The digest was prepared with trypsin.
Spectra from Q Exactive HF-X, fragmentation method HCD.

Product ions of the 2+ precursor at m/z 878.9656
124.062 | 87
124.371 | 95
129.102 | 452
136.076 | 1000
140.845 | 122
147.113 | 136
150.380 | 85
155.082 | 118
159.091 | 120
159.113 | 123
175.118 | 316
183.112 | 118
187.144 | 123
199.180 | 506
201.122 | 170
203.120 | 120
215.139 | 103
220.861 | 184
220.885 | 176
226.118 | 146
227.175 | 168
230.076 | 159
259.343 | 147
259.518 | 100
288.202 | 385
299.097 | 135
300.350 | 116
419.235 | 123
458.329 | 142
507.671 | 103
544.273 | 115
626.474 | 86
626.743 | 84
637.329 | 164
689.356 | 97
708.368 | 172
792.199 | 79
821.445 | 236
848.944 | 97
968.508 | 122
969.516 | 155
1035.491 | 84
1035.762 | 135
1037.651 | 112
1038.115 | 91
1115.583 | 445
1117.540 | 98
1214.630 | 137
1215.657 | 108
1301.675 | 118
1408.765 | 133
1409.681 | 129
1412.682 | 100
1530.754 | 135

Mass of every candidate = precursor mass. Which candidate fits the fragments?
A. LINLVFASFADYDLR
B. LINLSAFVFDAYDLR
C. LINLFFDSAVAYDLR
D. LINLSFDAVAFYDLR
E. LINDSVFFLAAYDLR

E, namely LINDSVFFLAAYDLR. Compare the matched b and y ions: 4 for A, 5 for B, 5 for C, 4 for D and 10 for E.

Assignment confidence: confident, 99%
Fragment assignments:
136.076,imm. Y
175.118,y1
199.180,a2
227.175,b2
230.076,int ND
288.202,y2
637.329,y5
708.368,y6
821.445,y7
968.508,y8
1115.583,y9
1301.675,y11
1530.754,y13